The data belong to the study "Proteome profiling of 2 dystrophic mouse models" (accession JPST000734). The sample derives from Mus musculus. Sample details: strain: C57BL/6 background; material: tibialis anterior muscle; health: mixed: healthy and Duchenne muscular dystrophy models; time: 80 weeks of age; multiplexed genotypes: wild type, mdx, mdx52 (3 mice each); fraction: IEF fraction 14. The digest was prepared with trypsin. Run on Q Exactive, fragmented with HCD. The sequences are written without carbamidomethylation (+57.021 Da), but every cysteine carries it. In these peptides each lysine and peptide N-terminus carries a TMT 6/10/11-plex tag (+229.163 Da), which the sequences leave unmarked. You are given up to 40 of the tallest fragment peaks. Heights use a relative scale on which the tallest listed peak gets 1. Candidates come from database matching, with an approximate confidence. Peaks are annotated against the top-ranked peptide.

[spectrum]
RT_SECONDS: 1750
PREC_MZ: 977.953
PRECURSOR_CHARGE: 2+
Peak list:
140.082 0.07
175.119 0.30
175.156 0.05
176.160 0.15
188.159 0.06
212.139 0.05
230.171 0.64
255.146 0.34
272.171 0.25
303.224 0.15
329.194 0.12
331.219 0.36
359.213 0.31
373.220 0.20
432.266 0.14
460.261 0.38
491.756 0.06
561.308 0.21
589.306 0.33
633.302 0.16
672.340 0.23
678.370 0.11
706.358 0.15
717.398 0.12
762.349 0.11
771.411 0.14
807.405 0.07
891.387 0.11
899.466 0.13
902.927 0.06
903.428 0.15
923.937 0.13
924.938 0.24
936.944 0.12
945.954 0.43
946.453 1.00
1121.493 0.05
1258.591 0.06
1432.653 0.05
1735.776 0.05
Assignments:
y1	175.119
intact tag	230.171
y2-NH3	255.146
y2	272.171
a1	303.224
b1	331.219
y3	373.220
a2	432.266
b2	460.261
a3	561.308
b3	589.306
y5	633.302
b4-CH4SO	672.340
y6	762.349
b5-CH4SO	771.411
y7	891.387
b6-CH4SO	899.466
p-CH4SO²⁺	945.954
ID: TEEM[Oxidation]VQTEEMETPR
Confidence in the match: 99%
Also possible: nothing close
Mods: oxidation on M4
Molecular formula: C76[13C]4H132N19[15N]O32S2
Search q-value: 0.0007
Source protein: BAG family molecular chaperone regulator 1 (Bag1, Q60739)
Location: 140-153
Taxon: Mus musculus
Residues the ladder does not order: M4-T7, M10-E11